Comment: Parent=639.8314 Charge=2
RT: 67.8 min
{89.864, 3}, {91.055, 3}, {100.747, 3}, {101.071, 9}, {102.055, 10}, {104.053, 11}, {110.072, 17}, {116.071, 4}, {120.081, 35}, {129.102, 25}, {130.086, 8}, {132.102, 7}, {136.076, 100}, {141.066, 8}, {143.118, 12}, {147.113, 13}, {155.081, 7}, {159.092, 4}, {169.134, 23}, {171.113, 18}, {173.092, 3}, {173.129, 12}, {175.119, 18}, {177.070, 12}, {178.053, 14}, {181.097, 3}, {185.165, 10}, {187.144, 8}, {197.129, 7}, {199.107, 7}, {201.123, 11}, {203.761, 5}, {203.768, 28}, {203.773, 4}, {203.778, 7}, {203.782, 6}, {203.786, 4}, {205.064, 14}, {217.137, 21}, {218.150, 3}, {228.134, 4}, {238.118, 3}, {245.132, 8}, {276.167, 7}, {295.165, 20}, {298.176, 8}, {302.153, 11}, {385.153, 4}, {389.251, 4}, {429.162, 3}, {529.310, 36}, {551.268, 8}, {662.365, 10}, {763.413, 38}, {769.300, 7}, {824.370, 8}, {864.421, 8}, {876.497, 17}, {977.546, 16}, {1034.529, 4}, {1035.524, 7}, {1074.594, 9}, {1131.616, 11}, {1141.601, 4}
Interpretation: M[+15.9949]GPTLTC[+57.0215]LITR (0.99)
Modifications: oxidation on M1 and carbamidomethylation on C7
Precursor mass error: +0.8 ppm
Explained intensity: 24%
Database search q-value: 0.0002
Assigned peaks: 763.413 y6+ | 175.119 y1+ | 876.497 y7+ | 977.546 y8+ | 205.064 b2+ | 177.070 a2+ | 104.053 M immonium | 1131.616 y10+ | 662.365 y5+ | 1074.594 y9+ | 141.066 b2-CH4SO+ | 276.167 y2+ | 385.153 b4-H2O+ | 389.251 y3+ | 238.118 b3-CH4SO+

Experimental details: The digest was prepared with trypsin. MS/MS acquired on Q Exactive.